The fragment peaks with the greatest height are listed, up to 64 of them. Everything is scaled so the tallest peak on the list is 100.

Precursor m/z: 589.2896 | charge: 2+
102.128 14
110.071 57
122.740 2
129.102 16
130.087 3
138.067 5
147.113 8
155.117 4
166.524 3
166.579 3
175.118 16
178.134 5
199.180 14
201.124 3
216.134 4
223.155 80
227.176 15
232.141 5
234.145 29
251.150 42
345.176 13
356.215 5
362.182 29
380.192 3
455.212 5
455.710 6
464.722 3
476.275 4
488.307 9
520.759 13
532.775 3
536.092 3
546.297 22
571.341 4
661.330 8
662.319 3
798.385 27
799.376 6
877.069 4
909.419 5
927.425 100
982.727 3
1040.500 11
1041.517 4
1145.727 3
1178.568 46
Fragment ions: y1 +R at 175.118, y2 +G at 232.141, y5 +VNT at 546.297, y6 +D at 661.330, y7 +H at 798.385, y8 +E at 927.425, y9 +I at 1040.500, y9²⁺ at 520.759, b2 +HI at 251.150, b3 +E at 380.192, y8-H2O at 909.419, y8-H2O²⁺ at 455.212, b3-H2O at 362.182, a2 at 223.155, imm H at 110.071
Best hit: HIEHDVNTGR (99%)
Mods: none | Formula: C48H76N18O17 | Precursor error: +0.9 ppm | Backbone bonds with an ion: 7 of 9 | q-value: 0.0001 | Taxon: Danio rerio | Stretches of unproven order: V6-T8

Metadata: Source organism: Danio rerio. Sample details: material: larval heads. The peptides come from proteins digested with trypsin. Spectra from Q Exactive. Note that fragments of known charge are reported as if singly charged.